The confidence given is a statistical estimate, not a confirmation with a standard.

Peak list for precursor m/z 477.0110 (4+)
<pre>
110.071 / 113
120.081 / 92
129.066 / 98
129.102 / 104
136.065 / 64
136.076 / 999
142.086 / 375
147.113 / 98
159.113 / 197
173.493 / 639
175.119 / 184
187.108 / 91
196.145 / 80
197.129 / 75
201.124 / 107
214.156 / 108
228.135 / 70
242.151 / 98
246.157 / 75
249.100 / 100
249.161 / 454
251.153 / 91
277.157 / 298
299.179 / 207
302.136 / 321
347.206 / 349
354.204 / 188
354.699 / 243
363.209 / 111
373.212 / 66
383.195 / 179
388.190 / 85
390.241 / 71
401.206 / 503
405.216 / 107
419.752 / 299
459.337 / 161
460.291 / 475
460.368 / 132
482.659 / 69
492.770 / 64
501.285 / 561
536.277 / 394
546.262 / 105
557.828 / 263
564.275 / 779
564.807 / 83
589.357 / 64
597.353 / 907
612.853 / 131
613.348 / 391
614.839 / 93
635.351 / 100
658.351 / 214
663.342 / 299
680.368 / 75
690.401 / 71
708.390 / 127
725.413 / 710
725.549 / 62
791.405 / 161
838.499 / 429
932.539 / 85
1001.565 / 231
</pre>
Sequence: K[Carboxymethyl]DVYVQLYLQHLTAR [moderate, 75%]
Measured neutral mass: 1904.015 Da
Fragment ions: 175.119 y1, 246.157 y2, 347.206 y3, 460.291 y4, 597.353 y5, 299.179 y5++, 725.413 y6, 363.209 y6++, 838.499 y7, 419.752 y7++, 1001.565 y8, 501.285 y8++, 557.828 y9++, 302.136 b2, 401.206 b3, 564.275 b4, 663.342 b5, 791.405 b6, 708.390 y6-NH3, 354.204 y6-H2O++, 354.699 y6-NH3++, 492.770 y8-NH3++, 612.853 y10-H2O++, 613.348 y10-NH3++, 383.195 b3-H2O, 546.262 b4-H2O, 159.113 a1, 373.212 a3, 536.277 a4, 214.156 int QL-CO, 228.135 int VQ, 242.151 int QL, 249.161 int LY-CO, 251.153 int HL, 277.157 int LY, 390.241 int LYL, 405.216 int QLY, 110.071 immonium H, 136.076 immonium Y

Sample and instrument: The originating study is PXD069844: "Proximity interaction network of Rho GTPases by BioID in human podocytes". The sample under study is from Homo sapiens. Conditions of this sample: material: immortalized podocytes, streptavidin pulldown; treatment: BioID bait Cdc42; genotype: wild type. Proteins were digested with trypsin. Tandem mass spectra were obtained on Orbitrap Fusion.